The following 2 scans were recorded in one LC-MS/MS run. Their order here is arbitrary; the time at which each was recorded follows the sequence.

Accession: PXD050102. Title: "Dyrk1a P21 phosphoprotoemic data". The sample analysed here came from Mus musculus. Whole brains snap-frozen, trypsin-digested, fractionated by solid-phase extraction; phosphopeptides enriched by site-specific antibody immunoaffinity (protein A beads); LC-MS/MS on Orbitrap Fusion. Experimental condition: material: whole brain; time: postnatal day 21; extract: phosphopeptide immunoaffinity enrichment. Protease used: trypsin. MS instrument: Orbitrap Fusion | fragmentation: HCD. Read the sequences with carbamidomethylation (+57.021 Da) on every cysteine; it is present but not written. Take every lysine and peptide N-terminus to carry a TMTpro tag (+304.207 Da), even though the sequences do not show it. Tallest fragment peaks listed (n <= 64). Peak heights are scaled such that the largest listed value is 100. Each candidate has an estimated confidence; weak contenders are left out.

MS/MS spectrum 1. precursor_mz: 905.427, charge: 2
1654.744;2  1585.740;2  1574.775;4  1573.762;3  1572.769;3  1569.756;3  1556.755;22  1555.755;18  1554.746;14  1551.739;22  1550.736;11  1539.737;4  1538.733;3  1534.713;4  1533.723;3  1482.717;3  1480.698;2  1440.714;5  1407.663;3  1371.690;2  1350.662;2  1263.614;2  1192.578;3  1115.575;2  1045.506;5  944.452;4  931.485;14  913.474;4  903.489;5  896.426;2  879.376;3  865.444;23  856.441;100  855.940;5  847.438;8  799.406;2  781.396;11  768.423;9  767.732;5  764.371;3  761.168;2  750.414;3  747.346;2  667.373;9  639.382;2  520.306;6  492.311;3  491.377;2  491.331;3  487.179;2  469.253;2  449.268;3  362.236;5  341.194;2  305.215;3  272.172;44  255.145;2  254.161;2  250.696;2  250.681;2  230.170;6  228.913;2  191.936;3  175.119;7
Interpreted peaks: 175.12 -> y1, 272.17 -> y2, 879.38 -> y7, 362.24 -> b1, 449.27 -> b2, 520.31 -> b3, 667.37 -> b4, 768.42 -> b5, 931.49 -> b6, 1115.58 -> b8, 1371.69 -> b10, 254.16 -> y2-H2O, 255.15 -> y2-NH3, 341.19 -> y3-H3PO4, 469.25 -> y4-H3PO4, 781.40 -> y7-H3PO4, 944.45 -> y8-H3PO4, 1045.51 -> y9-H3PO4, 1192.58 -> y10-H3PO4, 1263.61 -> y11-H3PO4, 750.41 -> b5-H2O, 913.47 -> b6-H2O, 1440.71 -> b11-H3PO4, 492.31 -> a3, 639.38 -> a4, 903.49 -> a6, 856.44 -> parent-H3PO4++, 896.43 -> parent-H2O++, 305.22 -> whole tag
Match: GSAFTYPSQQS[Phospho]PR
Probability: 0.99
Eluted at 62.1 min

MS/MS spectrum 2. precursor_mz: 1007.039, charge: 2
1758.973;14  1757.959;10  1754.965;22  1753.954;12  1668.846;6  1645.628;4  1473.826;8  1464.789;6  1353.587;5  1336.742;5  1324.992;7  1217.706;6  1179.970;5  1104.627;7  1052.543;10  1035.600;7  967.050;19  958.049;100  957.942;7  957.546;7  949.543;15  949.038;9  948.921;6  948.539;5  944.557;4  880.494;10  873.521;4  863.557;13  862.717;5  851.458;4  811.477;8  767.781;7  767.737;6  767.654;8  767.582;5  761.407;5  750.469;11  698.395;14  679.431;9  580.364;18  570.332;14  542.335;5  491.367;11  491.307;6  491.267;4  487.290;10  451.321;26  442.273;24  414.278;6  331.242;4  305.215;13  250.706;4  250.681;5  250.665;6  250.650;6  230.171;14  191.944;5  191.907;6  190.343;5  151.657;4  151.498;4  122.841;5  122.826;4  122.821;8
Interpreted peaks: 451.32 -> y1, 580.36 -> y2, 679.43 -> y3, 750.47 -> y4, 863.56 -> y5, 1035.60 -> y7, 442.27 -> b1, 570.33 -> b2, 698.40 -> b3, 811.48 -> b4, 1104.63 -> y8-H3PO4, 1217.71 -> y9-H3PO4, 1473.83 -> y11-H3PO4, 880.49 -> b5-H3PO4, 1052.54 -> b7-H3PO4, 1464.79 -> b11-H3PO4, 414.28 -> a1, 542.34 -> a2, 958.05 -> parent-H3PO4++, 305.22 -> whole tag
Match: HQQLS[Phospho]GDLAVEK
Probability: 0.99
Eluted at 59.2 min